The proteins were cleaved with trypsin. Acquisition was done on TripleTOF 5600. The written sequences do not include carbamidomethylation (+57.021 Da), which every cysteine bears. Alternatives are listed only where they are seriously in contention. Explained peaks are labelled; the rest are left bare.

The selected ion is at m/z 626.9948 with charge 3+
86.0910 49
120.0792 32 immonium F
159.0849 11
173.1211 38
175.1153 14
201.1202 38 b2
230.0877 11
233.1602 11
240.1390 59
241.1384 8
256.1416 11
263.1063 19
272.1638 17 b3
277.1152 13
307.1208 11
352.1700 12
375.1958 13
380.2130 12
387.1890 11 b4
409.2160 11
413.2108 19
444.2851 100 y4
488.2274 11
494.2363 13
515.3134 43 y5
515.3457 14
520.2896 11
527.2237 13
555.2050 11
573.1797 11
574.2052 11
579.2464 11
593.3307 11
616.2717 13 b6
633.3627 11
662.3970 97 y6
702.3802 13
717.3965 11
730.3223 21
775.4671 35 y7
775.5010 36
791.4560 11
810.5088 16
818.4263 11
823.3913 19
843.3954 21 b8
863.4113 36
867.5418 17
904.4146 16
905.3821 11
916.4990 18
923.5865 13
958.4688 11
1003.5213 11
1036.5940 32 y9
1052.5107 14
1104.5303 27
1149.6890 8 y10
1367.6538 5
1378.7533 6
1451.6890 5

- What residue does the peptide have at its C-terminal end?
  The residue is lysine (K).

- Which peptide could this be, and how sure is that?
  SLADDNNLNFLFAPLSK [0.99]

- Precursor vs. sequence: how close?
  Error in ppm: +5.4 (calculated m/z 626.9914).